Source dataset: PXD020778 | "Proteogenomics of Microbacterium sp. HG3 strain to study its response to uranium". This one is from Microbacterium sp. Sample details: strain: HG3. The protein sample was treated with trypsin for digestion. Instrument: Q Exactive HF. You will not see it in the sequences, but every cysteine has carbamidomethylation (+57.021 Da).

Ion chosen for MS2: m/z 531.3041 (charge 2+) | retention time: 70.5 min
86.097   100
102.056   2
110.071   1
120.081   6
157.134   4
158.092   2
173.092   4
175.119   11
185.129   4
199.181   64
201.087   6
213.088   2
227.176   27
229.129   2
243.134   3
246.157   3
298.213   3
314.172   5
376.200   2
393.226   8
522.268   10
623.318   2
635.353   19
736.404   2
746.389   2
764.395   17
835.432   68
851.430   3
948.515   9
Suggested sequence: LLAELEFAR
Probability: 0.99
PTMs: none
Bonds covered: 8 of 8
Peaks accounted for: 175.119 is y1, 246.157 is y2, 393.226 is y3, 522.268 is y4, 635.353 is y5, 764.395 is y6, 835.432 is y7, 948.515 is y8, 227.176 is b2, 298.213 is b3, 158.092 is y1-NH3, 229.129 is y2-NH3, 376.200 is y3-NH3, 746.389 is y6-H2O, 199.181 is a2, 157.134 is internal-LA-CO, 173.092 is internal-AE-CO, 185.129 is internal-LA, 201.087 is internal-AE, 243.134 is internal-EL, 314.172 is internal-LAE, 86.097 is immonium L/I, 102.056 is immonium E, 120.081 is immonium F